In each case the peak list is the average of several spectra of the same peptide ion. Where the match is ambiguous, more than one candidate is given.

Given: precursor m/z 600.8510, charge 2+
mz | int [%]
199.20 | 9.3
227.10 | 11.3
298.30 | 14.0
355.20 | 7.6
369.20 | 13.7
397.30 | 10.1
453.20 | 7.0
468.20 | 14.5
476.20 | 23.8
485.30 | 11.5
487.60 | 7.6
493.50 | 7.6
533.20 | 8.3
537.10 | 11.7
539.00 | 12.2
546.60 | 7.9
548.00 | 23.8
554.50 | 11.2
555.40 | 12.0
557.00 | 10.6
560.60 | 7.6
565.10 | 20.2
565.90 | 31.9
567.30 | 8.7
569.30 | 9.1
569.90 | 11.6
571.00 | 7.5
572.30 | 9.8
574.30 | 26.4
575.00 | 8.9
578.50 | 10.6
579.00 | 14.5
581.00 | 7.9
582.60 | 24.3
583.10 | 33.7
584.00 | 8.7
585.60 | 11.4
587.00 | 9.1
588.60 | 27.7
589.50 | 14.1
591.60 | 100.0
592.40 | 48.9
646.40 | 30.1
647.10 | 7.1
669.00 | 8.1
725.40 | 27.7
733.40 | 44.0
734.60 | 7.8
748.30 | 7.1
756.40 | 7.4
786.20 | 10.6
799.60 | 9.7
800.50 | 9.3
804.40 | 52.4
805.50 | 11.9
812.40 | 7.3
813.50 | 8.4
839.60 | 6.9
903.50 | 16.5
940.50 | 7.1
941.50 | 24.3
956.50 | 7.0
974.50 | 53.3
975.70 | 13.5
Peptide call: IIAVASGINTNK
How sure: 99%
Alternatives: none in contention
Mods: none; Elemental formula: C52H93N15O17; Calculated monoisotopic mass: 1199.6874 Da; Protein's organism: Schizosaccharomyces pombe; Order not shown by the fragments: G7-I8, N11-K12
Assigned peaks:
199.20 → a2
227.10 → b2
298.30 → b3
369.20 → a4
397.30 → b4
468.20 → b5
476.20 → y4
555.40 → b6
572.30 → y5-NH3
591.60 → p-H2O 2+
646.40 → y6
725.40 → b8
733.40 → y7
734.60 → y7 iso1
804.40 → y8
805.50 → y8 iso1
839.60 → b9
903.50 → y9
940.50 → b10
956.50 → y10-H2O
974.50 → y10

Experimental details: The sample was sourced from Schizosaccharomyces pombe. The data were collected using CID fragmentation. Fragment m/z values are accurate only to about 0.5.